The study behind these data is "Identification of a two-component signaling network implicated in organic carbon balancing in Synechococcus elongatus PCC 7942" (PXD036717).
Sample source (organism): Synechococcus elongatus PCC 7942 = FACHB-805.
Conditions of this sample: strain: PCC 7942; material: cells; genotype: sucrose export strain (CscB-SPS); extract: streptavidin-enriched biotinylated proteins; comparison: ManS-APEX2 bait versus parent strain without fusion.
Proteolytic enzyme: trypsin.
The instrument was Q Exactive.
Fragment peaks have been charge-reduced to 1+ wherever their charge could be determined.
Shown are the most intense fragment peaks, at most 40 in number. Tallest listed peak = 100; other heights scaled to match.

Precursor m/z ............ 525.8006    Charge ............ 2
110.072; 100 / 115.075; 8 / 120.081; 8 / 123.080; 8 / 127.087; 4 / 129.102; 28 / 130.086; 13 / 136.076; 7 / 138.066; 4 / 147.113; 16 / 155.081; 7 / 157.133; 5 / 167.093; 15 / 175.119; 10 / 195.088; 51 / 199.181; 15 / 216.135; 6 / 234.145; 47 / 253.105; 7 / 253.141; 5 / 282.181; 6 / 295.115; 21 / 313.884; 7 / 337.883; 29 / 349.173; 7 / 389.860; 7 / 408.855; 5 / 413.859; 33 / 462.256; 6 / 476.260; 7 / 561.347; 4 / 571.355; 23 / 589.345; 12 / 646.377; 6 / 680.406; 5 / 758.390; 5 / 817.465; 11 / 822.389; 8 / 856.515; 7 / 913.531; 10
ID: HGPIALLDSK, almost certain, 99%
Mods: none | Theoretical neutral mass: 1049.5869 Da | Intensity explained: 62% | Bonds covered: 8 of 9 | Stretches of unproven order: P3-I4
Identified fragments: 147.113 -> y1 | 234.145 -> y2 | 349.173 -> y3 | 462.256 -> y4 | 646.377 -> y6 | 856.515 -> y8 | 913.531 -> y9 | 195.088 -> b2 | 476.260 -> b5 | 589.345 -> b6 | 817.465 -> b8 | 129.102 -> y1-18 | 130.086 -> y1-17 | 216.135 -> y2-18 | 167.093 -> a2 | 127.087 -> GP-28 internal | 155.081 -> GP internal | 282.181 -> PIA internal | 110.072 -> immonium H